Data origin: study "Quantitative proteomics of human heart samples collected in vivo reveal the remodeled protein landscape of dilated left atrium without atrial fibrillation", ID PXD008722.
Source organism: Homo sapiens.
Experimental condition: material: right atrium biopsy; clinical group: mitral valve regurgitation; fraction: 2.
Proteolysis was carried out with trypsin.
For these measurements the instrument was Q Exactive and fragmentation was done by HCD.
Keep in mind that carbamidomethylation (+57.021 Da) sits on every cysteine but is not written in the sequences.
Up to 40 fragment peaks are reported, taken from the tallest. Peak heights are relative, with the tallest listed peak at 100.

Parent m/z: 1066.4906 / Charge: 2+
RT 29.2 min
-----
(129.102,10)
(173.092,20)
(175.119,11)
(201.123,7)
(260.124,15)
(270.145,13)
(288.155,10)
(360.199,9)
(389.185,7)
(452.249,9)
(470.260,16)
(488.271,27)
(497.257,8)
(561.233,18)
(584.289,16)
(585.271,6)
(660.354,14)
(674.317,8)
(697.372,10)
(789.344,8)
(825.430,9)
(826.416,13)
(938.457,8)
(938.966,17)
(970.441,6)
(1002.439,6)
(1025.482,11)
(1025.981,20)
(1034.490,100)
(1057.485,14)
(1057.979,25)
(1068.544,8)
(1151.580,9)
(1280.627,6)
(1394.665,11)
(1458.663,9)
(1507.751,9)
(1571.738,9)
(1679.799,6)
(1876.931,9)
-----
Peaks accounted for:
m/z 175.119: y_1 +R
m/z 360.199: y_3 +AN
m/z 497.257: y_4 +H
m/z 584.289: y_5 +S
m/z 697.372: y_6 +L
m/z 826.416: y_7 +Q(+0.98)
m/z 1068.544: y_9 +EI
m/z 1458.663: y_12 +NEM(+15.99)
m/z 1571.738: y_13 +L
m/z 1002.439: y_17^2
m/z 389.185: b_3 +KME
m/z 561.233: b_5 +GD
m/z 674.317: b_6 +L
m/z 1151.580: y_10-64
m/z 1280.627: y_11-64
m/z 1394.665: y_12-64
m/z 1507.751: y_13-64
m/z 1679.799: y_15-64
m/z 970.441: y_17-64^2
m/z 1034.490: prec-64^2
m/z 1057.485: prec-18^2
m/z 1057.979: prec-17^2
First choice: KMEGDLNEM(+15.99)EIQ(+0.98)LSHANR (prob. 0.60) / KMEGDLN(+0.98)EM(+15.99)EIQLSHANR (prob. 0.35)
Localization is not certain.
Observed mass: 2130.967 Da